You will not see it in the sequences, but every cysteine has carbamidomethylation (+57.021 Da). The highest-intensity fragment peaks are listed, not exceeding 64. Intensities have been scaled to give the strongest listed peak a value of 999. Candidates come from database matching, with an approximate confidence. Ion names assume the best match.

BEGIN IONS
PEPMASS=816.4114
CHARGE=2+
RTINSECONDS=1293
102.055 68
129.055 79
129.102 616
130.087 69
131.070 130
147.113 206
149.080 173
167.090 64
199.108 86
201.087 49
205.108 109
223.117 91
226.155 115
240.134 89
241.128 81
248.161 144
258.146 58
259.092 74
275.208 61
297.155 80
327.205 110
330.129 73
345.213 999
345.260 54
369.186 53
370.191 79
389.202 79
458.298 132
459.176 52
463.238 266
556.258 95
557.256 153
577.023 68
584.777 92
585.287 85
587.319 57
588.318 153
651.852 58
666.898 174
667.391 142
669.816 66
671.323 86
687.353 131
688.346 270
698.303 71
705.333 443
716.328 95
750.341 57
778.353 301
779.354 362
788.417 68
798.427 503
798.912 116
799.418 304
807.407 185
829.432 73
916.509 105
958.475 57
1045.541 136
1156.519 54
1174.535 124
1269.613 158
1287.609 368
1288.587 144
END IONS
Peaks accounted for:
| m/z | ion |
|---|---|
| 147.113 | y1 +K |
| 248.161 | y2 +T |
| 345.213 | y3 +P |
| 458.298 | y4 +I |
| 788.417 | y7 +SNE |
| 916.509 | y8 +K |
| 651.852 | y11++ +EKE |
| 201.087 | b2 +EA |
| 330.129 | b3 +E |
| 459.176 | b4 +E |
| 1174.535 | b10 |
| 1287.609 | b11 +I |
| 129.102 | y1-H2O |
| 130.087 | y1-NH3 |
| 327.205 | y3-H2O |
| 698.303 | b6-H2O |
| 1156.519 | b10-H2O |
| 102.055 | a1 |
| 807.407 | prec-H2O++ |
ID: EAEEKEKSNEIPTK
Probability correct: 0.99
Next best: none
Calculated monoisotopic mass: 1630.8050 Da
Matched intensity: 37%
Bond coverage: 9 of 13
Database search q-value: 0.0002
Protein match: Endoplasmic reticulum lectin 1 (ERLEC1, Q96DZ1)
Order not shown by the fragments: E1-A2, K5-E6, S8-E10

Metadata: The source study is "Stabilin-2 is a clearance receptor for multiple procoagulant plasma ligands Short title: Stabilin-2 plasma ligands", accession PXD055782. Organism of origin: Homo sapiens. The sample: material: cultured cells incubated with human plasma; treatment: human plasma and biotin (TurboID proximity labeling); extract: streptavidin pull-down of biotinylated proteins. The sample was digested using trypsin. Fragment spectra were generated by HCD and measured on Q Exactive.